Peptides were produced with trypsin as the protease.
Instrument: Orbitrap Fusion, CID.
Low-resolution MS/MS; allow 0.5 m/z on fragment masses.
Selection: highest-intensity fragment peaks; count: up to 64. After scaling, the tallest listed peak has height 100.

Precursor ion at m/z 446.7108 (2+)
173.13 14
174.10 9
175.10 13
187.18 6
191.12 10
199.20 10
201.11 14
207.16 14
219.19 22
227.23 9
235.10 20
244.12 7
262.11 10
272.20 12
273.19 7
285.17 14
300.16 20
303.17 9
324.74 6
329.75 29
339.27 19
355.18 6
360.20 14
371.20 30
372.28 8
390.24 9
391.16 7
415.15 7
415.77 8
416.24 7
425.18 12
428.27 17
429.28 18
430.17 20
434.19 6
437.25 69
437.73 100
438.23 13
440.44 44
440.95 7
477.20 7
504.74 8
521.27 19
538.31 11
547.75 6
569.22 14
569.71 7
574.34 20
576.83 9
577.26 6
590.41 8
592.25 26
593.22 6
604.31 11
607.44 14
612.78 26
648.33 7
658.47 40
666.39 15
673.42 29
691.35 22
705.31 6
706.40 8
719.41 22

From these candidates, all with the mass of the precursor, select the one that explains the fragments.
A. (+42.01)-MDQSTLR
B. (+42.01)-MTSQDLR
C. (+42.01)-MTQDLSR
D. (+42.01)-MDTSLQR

(+42.01)-MDTSLQR, option D. Matching the b and y ions to the spectrum gives 6 for A, 4 for B, 5 for C and 10 for D.

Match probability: 98%
Peaks accounted for: y1 at 175.10, y2-18 at 285.17, y2 at 303.17, y6^2+ at 360.20, b3 at 390.24, precursor-18^2+ at 437.73, b4 at 477.20, b5 at 590.41, y5 at 604.31, y6 at 719.41